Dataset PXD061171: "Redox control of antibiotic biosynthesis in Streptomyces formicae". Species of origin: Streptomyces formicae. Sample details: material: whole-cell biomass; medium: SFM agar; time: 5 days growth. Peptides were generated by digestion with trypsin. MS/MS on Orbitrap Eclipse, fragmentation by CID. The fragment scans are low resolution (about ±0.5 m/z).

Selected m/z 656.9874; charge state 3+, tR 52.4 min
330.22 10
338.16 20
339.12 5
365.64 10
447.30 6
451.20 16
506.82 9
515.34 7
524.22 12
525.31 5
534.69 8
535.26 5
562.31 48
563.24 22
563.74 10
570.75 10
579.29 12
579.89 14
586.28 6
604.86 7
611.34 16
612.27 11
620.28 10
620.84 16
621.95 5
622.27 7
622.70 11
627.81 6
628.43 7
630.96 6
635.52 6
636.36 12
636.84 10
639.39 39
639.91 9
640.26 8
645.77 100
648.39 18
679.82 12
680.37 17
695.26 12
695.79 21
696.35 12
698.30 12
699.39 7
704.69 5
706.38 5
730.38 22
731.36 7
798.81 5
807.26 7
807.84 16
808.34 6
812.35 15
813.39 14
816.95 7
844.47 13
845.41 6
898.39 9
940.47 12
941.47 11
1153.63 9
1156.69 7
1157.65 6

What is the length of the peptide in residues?
It contains 15 residues.

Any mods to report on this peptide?
Yes (a TMTpro tag on the N-terminus).

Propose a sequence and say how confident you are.
  (tmtpro)-AADPANGQQNSSWYR - 0.99

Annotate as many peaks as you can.
338.16: y2
524.22: y3
611.34: y4
698.30: y5
812.35: y6
940.47: y7
534.69: y8²⁺
563.74: y9²⁺
620.28: y10²⁺
447.30: b2
562.31: b3
730.38: b5
844.47: b6
451.20: b7²⁺
515.34: b8²⁺
579.29: b9²⁺
636.36: b10²⁺
679.82: b11²⁺
898.39: b14²⁺
695.26: y12-H2O²⁺
525.31: y3 M+1
699.39: y5 M+1
731.36: b5 M+1
845.41: b6 M+1

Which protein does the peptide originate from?
Dipeptide-binding ABC transporter, periplasmic substrate-binding component (KY5_5211, A0A291QEU3), residues 128 to 142.